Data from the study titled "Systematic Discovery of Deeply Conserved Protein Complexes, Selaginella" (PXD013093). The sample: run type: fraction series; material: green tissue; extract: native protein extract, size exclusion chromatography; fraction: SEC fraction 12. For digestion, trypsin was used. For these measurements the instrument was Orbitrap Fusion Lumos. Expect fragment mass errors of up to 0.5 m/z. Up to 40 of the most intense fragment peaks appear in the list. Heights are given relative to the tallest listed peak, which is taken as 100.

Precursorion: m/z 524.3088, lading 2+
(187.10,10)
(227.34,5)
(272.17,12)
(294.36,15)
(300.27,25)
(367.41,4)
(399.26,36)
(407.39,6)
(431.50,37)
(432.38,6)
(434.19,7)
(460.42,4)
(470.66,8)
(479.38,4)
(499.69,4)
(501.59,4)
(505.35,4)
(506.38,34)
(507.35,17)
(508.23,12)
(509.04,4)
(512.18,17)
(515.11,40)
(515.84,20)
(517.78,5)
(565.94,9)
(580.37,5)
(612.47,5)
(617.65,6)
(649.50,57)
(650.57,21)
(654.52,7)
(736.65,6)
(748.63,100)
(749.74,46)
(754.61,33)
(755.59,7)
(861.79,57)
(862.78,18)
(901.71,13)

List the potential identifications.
{"DALVELLFK": "99%"}

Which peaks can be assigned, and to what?
748.63 → y6+
861.79 → y7+
649.50 → y5+
749.74 → y6+ M+1
515.11 → precursor-H2O++
431.50 → y7++
399.26 → b4+
754.61 → b7+
300.27 → b3+
650.57 → y5+ M+1
862.78 → y7+ M+1
294.36 → y2+
901.71 → b8+
272.17 → a3+
187.10 → b2+
755.59 → b7+ M+1
736.65 → b7-H2O+
407.39 → y3+

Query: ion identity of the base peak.
The peak at m/z 748.63 belongs to y6+, i.e. the last 6 residues (VELLFK), charge 1+.

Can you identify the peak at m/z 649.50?
m/z 649.50 is labelled y5+, which refers to the last 5 residues (ELLFK), charge 1+.

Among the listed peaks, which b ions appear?
b2, b3, b4, b7 and b8.